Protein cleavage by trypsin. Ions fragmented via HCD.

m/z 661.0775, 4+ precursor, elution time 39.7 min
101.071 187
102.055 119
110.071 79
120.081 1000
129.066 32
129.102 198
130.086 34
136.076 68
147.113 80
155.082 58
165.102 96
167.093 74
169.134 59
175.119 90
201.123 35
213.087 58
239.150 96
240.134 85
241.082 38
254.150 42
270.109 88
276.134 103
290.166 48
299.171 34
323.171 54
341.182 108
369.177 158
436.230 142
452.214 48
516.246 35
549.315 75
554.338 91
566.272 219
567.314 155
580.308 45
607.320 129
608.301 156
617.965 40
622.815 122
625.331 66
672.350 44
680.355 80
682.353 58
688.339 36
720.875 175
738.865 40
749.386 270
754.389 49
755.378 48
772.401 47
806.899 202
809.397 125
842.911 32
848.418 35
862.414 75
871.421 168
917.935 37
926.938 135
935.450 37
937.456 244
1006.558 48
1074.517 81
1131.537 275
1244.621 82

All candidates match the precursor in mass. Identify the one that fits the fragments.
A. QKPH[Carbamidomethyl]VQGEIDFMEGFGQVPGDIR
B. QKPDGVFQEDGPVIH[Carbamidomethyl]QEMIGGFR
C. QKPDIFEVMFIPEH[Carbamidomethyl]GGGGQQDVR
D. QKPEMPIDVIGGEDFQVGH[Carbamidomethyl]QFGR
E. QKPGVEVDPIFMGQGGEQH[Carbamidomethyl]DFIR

B; QKPDGVFQEDGPVIH[Carbamidomethyl]QEMIGGFR.

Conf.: 0.90
Identified fragments: {"b2-H2O++": 120.081, "y9": 1131.537, "y13++": 749.386, "y8": 937.456, "y9++": 566.272, "y14++": 806.899, "a1": 101.071, "y12++": 720.875, "y15++": 871.421, "int. PDGV": 369.177, "b6-NH3": 608.301, "y4": 436.230, "y16-NH3++": 926.938, "b6-H2O": 607.320, "y7": 809.397, "y10++": 622.815, "imm E": 102.055, "int. KPD": 341.182, "int. FQ": 276.134, "b2-H2O": 239.150, "y1": 175.119, "int. PDG": 270.109, "b2-NH3": 240.134, "y10": 1244.621, "y6": 680.355, "imm H": 110.071, "y15-H2O++": 862.414, "y5": 549.315, "b6": 625.331, "int. PD": 213.087, "int. GP": 155.082, "b7-H2O": 754.389, "b7-NH3": 755.378, "b4-NH3": 452.214, "b7": 772.401, "y11++": 672.350, "int. GPV": 254.150, "y16++": 935.450, "int. PDGVF": 516.246}